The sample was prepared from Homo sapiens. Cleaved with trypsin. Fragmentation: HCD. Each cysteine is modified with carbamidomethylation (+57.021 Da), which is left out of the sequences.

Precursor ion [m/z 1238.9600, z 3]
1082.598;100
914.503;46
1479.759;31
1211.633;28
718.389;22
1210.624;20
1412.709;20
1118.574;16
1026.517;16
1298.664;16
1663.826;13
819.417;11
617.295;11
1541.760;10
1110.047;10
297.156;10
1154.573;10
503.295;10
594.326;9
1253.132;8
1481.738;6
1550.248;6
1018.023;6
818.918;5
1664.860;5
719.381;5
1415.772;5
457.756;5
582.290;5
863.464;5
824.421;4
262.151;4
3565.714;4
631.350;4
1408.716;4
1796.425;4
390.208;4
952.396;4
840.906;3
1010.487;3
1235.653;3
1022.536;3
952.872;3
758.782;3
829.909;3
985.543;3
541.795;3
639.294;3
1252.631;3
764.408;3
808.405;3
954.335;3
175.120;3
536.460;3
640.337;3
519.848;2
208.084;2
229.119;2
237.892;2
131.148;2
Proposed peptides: {"VEIQM[Oxidation]PKPAEAPTAPSPAQTLENSEPAPVSQLQSR": "99%"}
Modifications: oxidation on M5
Precursor error: +0.3 ppm
Intensity explained: 82%
Protein match: Septin-9 (SEPTIN9, Q9UHD8)
Position in protein: 188-222
Taxon: Homo sapiens
Peaks accounted for:
175.120  y1
229.119  b2
262.151  y2
297.156  internal PAQ
390.208  y3
457.756  y8++
503.295  y4
541.795  y10++
582.290  internal PSPAQT
594.326  internal PKPAEA
617.295  b5
631.350  y5
718.389  y6
818.918  y15-H2O++
819.417  y15-NH3++
824.421  b7-H2O
914.503  y8
985.543  y9
1018.023  y19-NH3++
1026.517  y19++
1082.598  y10
1110.047  y21-NH3++
1118.574  y21++
1210.624  b11
1211.633  y11
1252.631  b24++
1253.132  y24++
1298.664  y12
1408.716  b13
1412.709  y13
1479.759  b14
1541.760  y14
1663.826  b16